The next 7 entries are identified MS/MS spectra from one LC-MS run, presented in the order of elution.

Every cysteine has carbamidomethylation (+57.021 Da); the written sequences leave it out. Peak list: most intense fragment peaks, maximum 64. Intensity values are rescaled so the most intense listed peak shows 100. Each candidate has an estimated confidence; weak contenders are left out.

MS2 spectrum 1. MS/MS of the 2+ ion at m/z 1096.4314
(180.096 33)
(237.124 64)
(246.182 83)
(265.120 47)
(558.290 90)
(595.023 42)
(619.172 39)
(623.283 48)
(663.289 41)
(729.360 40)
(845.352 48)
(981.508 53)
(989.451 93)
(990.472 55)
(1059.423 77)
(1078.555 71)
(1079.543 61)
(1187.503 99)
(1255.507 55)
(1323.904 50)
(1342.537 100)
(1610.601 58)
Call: TYEGMMHSSCQQEMMDVK (0.90)
Theoretical neutral mass: 2190.8513 Da; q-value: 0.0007; Observed mass: 2190.848 Da
Assigned peaks:
(180.096 33) [?]
(237.124 64) [a2]
(246.182 83) [y2]
(265.120 47) [b2]
(558.290 90) [?]
(595.023 42) [?]
(619.172 39) [?]
(623.283 48) [y5]
(663.289 41) [?]
(729.360 40) [?]
(845.352 48) [?]
(981.508 53) [?]
(989.451 93) [?]
(990.472 55) [?]
(1059.423 77) [?]
(1078.555 71) [?]
(1079.543 61) [?]
(1187.503 99) [?]
(1255.507 55) [y10]
(1323.904 50) [?]
(1342.537 100) [y11]
(1610.601 58) [?]

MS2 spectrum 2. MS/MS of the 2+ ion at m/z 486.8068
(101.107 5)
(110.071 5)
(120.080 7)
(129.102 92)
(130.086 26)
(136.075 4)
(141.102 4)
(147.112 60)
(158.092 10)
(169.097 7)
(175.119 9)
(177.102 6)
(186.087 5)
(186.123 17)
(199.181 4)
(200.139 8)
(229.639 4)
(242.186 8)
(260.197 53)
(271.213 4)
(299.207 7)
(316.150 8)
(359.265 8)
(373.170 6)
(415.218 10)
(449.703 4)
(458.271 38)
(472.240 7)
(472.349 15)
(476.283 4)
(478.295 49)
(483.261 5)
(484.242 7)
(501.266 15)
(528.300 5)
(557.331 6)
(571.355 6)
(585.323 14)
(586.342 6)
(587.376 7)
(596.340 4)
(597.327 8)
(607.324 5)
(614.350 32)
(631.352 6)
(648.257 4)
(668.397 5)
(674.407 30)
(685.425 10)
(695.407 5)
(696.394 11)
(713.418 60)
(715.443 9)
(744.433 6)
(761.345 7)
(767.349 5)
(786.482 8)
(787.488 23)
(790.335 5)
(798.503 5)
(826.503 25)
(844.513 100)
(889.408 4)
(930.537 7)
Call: KGISDLVLK (0.99)
Theoretical neutral mass: 971.6015 Da; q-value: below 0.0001; Observed mass: 971.599 Da
Assigned peaks:
(101.107 5) [a1]
(110.071 5) [?]
(120.080 7) [?]
(129.102 92) [y1-H2O]
(130.086 26) [y1-NH3]
(136.075 4) [?]
(141.102 4) [?]
(147.112 60) [y1]
(158.092 10) [?]
(169.097 7) [b2-NH3]
(175.119 9) [?]
(177.102 6) [?]
(186.087 5) [?]
(186.123 17) [b2]
(199.181 4) [?]
(200.139 8) [?]
(229.639 4) [?]
(242.186 8) [y2-H2O]
(260.197 53) [y2]
(271.213 4) [a3]
(299.207 7) [b3]
(316.150 8) [ISD internal]
(359.265 8) [y3]
(373.170 6) [GISD internal]
(415.218 10) [SDLV internal]
(449.703 4) [?]
(458.271 38) [?]
(472.240 7) [?]
(472.349 15) [y4]
(476.283 4) [?]
(478.295 49) [p-NH3^2+]
(483.261 5) [?]
(484.242 7) [b5-NH3]
(501.266 15) [b5]
(528.300 5) [?]
(557.331 6) [?]
(571.355 6) [?]
(585.323 14) [?]
(586.342 6) [?]
(587.376 7) [y5]
(596.340 4) [b6-H2O]
(597.327 8) [b6-NH3]
(607.324 5) [?]
(614.350 32) [b6]
(631.352 6) [?]
(648.257 4) [?]
(668.397 5) [?]
(674.407 30) [y6]
(685.425 10) [a7]
(695.407 5) [b7-H2O]
(696.394 11) [b7-NH3]
(713.418 60) [b7]
(715.443 9) [?]
(744.433 6) [?]
(761.345 7) [?]
(767.349 5) [?]
(786.482 8) [?]
(787.488 23) [y7]
(790.335 5) [?]
(798.503 5) [a8]
(826.503 25) [b8]
(844.513 100) [y8]
(889.408 4) [?]
(930.537 7) [?]

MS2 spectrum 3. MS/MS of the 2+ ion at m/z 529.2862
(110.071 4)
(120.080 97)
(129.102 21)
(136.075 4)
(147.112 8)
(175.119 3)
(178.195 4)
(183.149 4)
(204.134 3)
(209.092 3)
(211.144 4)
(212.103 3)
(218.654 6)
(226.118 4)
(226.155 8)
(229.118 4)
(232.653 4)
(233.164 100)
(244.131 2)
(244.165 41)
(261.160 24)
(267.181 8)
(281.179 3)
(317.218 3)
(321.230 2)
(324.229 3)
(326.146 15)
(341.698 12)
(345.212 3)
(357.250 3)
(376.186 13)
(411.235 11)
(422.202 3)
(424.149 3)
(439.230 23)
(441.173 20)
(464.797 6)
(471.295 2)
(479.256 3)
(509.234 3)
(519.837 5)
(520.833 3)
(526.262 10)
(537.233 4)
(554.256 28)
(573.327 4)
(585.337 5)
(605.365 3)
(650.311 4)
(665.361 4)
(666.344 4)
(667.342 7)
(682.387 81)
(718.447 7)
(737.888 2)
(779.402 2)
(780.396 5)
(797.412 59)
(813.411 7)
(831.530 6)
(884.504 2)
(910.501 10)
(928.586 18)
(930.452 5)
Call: FLDPNNIPK (0.99)
Theoretical neutral mass: 1056.5604 Da; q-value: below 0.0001; Observed mass: 1056.558 Da
Assigned peaks:
(110.071 4) [?]
(120.080 97) [imm. F]
(129.102 21) [y1-H2O]
(136.075 4) [?]
(147.112 8) [y1]
(175.119 3) [?]
(178.195 4) [?]
(183.149 4) [IP-CO internal]
(204.134 3) [?]
(209.092 3) [?]
(211.144 4) [IP internal]
(212.103 3) [PN internal]
(218.654 6) [?]
(226.118 4) [?]
(226.155 8) [?]
(229.118 4) [LD internal]
(232.653 4) [?]
(233.164 100) [a2]
(244.131 2) [?]
(244.165 41) [y2]
(261.160 24) [b2]
(267.181 8) [?]
(281.179 3) [?]
(317.218 3) [?]
(321.230 2) [?]
(324.229 3) [?]
(326.146 15) [PNN internal]
(341.698 12) [y6^2+]
(345.212 3) [?]
(357.250 3) [y3]
(376.186 13) [b3]
(411.235 11) [?]
(422.202 3) [?]
(424.149 3) [?]
(439.230 23) [PNNI internal]
(441.173 20) [DPNN internal]
(464.797 6) [?]
(471.295 2) [y4]
(479.256 3) [?]
(509.234 3) [?]
(519.837 5) [?]
(520.833 3) [?]
(526.262 10) [?]
(537.233 4) [?]
(554.256 28) [?]
(573.327 4) [?]
(585.337 5) [y5]
(605.365 3) [?]
(650.311 4) [?]
(665.361 4) [y6-NH3]
(666.344 4) [?]
(667.342 7) [?]
(682.387 81) [y6]
(718.447 7) [?]
(737.888 2) [?]
(779.402 2) [y7-H2O]
(780.396 5) [y7-NH3]
(797.412 59) [y7]
(813.411 7) [?]
(831.530 6) [?]
(884.504 2) [?]
(910.501 10) [y8]
(928.586 18) [?]
(930.452 5) [?]
Probable co-eluting peptide: KPLIIFTPK, charge 2, m/z 528.84; its peaks: b2 226.155, y3 345.212, y5 605.365, y6 718.447, y7 831.530, y8 928.586

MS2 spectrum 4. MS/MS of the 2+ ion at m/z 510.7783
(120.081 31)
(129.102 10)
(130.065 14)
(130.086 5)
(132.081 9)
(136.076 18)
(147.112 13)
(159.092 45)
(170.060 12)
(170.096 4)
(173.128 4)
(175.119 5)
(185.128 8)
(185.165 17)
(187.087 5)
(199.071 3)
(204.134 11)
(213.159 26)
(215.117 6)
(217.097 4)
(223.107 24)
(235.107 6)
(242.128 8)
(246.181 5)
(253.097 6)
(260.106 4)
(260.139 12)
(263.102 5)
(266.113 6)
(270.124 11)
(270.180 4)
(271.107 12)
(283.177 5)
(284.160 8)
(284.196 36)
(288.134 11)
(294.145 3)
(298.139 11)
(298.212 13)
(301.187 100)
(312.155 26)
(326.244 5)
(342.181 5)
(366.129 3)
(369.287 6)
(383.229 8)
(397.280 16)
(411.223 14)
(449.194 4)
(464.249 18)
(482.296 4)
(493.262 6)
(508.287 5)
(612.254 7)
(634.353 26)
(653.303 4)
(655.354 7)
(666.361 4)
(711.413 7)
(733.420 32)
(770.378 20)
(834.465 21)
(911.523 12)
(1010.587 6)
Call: WTVGLYPGK (0.99)
Theoretical neutral mass: 1019.5440 Da; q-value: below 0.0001; Observed mass: 1019.542 Da
Assigned peaks:
(120.081 31) [?]
(129.102 10) [y1-H2O]
(130.065 14) [?]
(130.086 5) [y1-NH3]
(132.081 9) [?]
(136.076 18) [imm. Y]
(147.112 13) [y1]
(159.092 45) [imm. W]
(170.060 12) [?]
(170.096 4) [?]
(173.128 4) [?]
(175.119 5) [?]
(185.128 8) [?]
(185.165 17) [?]
(187.087 5) [?]
(199.071 3) [?]
(204.134 11) [y2]
(213.159 26) [?]
(215.117 6) [?]
(217.097 4) [?]
(223.107 24) [?]
(235.107 6) [?]
(242.128 8) [?]
(246.181 5) [?]
(253.097 6) [?]
(260.106 4) [?]
(260.139 12) [a2]
(263.102 5) [?]
(266.113 6) [?]
(270.124 11) [b2-H2O]
(270.180 4) [VGL internal]
(271.107 12) [?]
(283.177 5) [y3-H2O]
(284.160 8) [y3-NH3]
(284.196 36) [?]
(288.134 11) [b2]
(294.145 3) [?]
(298.139 11) [?]
(298.212 13) [?]
(301.187 100) [y3]
(312.155 26) [?]
(326.244 5) [?]
(342.181 5) [?]
(366.129 3) [?]
(369.287 6) [?]
(383.229 8) [?]
(397.280 16) [?]
(411.223 14) [?]
(449.194 4) [?]
(464.249 18) [y4]
(482.296 4) [?]
(493.262 6) [?]
(508.287 5) [?]
(612.254 7) [?]
(634.353 26) [y6]
(653.303 4) [?]
(655.354 7) [?]
(666.361 4) [?]
(711.413 7) [?]
(733.420 32) [y7]
(770.378 20) [?]
(834.465 21) [y8]
(911.523 12) [?]
(1010.587 6) [?]

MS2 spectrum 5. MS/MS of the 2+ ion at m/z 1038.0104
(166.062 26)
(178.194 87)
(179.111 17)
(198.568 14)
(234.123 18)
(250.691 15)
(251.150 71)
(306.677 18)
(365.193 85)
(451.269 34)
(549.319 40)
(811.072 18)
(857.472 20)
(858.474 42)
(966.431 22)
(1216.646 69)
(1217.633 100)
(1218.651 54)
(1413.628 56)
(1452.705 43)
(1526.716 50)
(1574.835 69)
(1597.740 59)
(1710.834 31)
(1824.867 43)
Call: IHNLALNCCTQLADLYR (0.90)
Theoretical neutral mass: 2074.0088 Da; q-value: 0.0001; Observed mass: 2074.006 Da
Assigned peaks:
(166.062 26) [?]
(178.194 87) [?]
(179.111 17) [?]
(198.568 14) [?]
(234.123 18) [?]
(250.691 15) [?]
(251.150 71) [b2]
(306.677 18) [?]
(365.193 85) [b3]
(451.269 34) [y3]
(549.319 40) [b5]
(811.072 18) [?]
(857.472 20) [?]
(858.474 42) [?]
(966.431 22) [?]
(1216.646 69) [?]
(1217.633 100) [?]
(1218.651 54) [?]
(1413.628 56) [y11]
(1452.705 43) [?]
(1526.716 50) [y12]
(1574.835 69) [?]
(1597.740 59) [y13]
(1710.834 31) [y14]
(1824.867 43) [y15]

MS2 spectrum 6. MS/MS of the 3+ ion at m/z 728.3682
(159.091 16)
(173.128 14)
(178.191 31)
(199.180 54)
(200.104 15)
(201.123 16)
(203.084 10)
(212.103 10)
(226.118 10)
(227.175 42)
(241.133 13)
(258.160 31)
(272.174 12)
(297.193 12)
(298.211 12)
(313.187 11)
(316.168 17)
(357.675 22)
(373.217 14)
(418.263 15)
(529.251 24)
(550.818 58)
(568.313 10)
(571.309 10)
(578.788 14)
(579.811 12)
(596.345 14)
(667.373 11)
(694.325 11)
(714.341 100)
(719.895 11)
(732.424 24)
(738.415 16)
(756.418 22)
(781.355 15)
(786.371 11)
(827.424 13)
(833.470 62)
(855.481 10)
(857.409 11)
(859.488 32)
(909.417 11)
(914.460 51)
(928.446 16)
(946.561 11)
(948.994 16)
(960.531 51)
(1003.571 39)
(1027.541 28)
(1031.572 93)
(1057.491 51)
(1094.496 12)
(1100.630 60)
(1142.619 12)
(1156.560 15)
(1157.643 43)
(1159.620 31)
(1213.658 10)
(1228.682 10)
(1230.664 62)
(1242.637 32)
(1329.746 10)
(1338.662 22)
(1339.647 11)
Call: SRGGLGEEAAEVLSIPEDTPR (0.99)
Theoretical neutral mass: 2182.0866 Da; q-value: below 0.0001; Observed mass: 2182.083 Da
Assigned peaks:
(159.091 16) [?]
(173.128 14) [?]
(178.191 31) [?]
(199.180 54) [?]
(200.104 15) [?]
(201.123 16) [?]
(203.084 10) [?]
(212.103 10) [?]
(226.118 10) [?]
(227.175 42) [?]
(241.133 13) [?]
(258.160 31) [?]
(272.174 12) [y2]
(297.193 12) [?]
(298.211 12) [?]
(313.187 11) [?]
(316.168 17) [?]
(357.675 22) [y6^2+]
(373.217 14) [y3]
(418.263 15) [?]
(529.251 24) [b11^2+]
(550.818 58) [?]
(568.313 10) [?]
(571.309 10) [?]
(578.788 14) [b12^2+]
(579.811 12) [?]
(596.345 14) [?]
(667.373 11) [?]
(694.325 11) [?]
(714.341 100) [y6]
(719.895 11) [?]
(732.424 24) [?]
(738.415 16) [?]
(756.418 22) [?]
(781.355 15) [?]
(786.371 11) [b8]
(827.424 13) [y7]
(833.470 62) [?]
(855.481 10) [?]
(857.409 11) [b9]
(859.488 32) [?]
(909.417 11) [?]
(914.460 51) [y8]
(928.446 16) [b10]
(946.561 11) [?]
(948.994 16) [?]
(960.531 51) [?]
(1003.571 39) [?]
(1027.541 28) [y9]
(1031.572 93) [?]
(1057.491 51) [b11]
(1094.496 12) [?]
(1100.630 60) [?]
(1142.619 12) [?]
(1156.560 15) [b12]
(1157.643 43) [?]
(1159.620 31) [?]
(1213.658 10) [?]
(1228.682 10) [?]
(1230.664 62) [?]
(1242.637 32) [?]
(1329.746 10) [?]
(1338.662 22) [b14-H2O]
(1339.647 11) [b14-NH3]
Probable co-eluting peptide: LSGTVGVAAVTAGPGLTNTVTAVK, charge 3, m/z 728.74; its peaks: b2 201.123, y4 418.263, y7 732.424, y8 833.470, y9 946.561, y10 1003.571, y11 1100.630, y13 1228.682

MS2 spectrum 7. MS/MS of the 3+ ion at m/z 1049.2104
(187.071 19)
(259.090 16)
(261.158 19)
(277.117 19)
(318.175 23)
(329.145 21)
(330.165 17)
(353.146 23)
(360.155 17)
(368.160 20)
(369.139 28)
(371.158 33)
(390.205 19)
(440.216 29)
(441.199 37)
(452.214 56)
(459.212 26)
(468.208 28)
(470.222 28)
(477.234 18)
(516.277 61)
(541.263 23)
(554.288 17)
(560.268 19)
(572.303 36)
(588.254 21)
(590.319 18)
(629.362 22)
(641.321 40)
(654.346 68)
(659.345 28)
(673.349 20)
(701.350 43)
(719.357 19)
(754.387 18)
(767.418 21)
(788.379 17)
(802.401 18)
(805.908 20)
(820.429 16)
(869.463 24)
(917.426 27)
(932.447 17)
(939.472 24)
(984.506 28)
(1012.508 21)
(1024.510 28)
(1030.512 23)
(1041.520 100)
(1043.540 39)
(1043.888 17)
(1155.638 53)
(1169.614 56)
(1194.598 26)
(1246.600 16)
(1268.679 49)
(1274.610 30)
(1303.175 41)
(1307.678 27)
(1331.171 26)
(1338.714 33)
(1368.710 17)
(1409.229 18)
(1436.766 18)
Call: [-17.0265]-QTASVAPKEEVAILDDNLVKGPEELPTGNK (0.99)
Theoretical neutral mass: 3144.6190 Da; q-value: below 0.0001; Observed mass: 3144.609 Da
Assigned peaks:
(187.071 19) [?]
(259.090 16) [?]
(261.158 19) [y2]
(277.117 19) [?]
(318.175 23) [y3]
(329.145 21) [?]
(330.165 17) [?]
(353.146 23) [b4-H2O]
(360.155 17) [?]
(368.160 20) [?]
(369.139 28) [?]
(371.158 33) [b4]
(390.205 19) [?]
(440.216 29) [?]
(441.199 37) [?]
(452.214 56) [b5-H2O]
(459.212 26) [?]
(468.208 28) [?]
(470.222 28) [b5]
(477.234 18) [?]
(516.277 61) [y5]
(541.263 23) [b6]
(554.288 17) [?]
(560.268 19) [?]
(572.303 36) [?]
(588.254 21) [?]
(590.319 18) [?]
(629.362 22) [y6]
(641.321 40) [?]
(654.346 68) [b13^2+]
(659.345 28) [?]
(673.349 20) [?]
(701.350 43) [?]
(719.357 19) [?]
(754.387 18) [?]
(767.418 21) [?]
(788.379 17) [?]
(802.401 18) [?]
(805.908 20) [y15^2+]
(820.429 16) [?]
(869.463 24) [?]
(917.426 27) [?]
(932.447 17) [?]
(939.472 24) [b18^2+]
(984.506 28) [y9]
(1012.508 21) [?]
(1024.510 28) [b10]
(1030.512 23) [?]
(1041.520 100) [y10]
(1043.540 39) [p-NH3^3+]
(1043.888 17) [?]
(1155.638 53) [?]
(1169.614 56) [y11]
(1194.598 26) [b12]
(1246.600 16) [?]
(1268.679 49) [y12]
(1274.610 30) [?]
(1303.175 41) [y24^2+]
(1307.678 27) [b13]
(1331.171 26) [?]
(1338.714 33) [y25^2+]
(1368.710 17) [?]
(1409.229 18) [?]
(1436.766 18) [?]

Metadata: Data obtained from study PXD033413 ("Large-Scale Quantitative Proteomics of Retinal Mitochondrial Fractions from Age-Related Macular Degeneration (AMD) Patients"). Species sampled: Homo sapiens. Experimental condition: material: retinal pigment epithelium, organelle-enriched fraction; clinical group: early AMD (Minnesota Grading System stage 2). Proteolysis: trypsin. Which instrument? Orbitrap Fusion Lumos.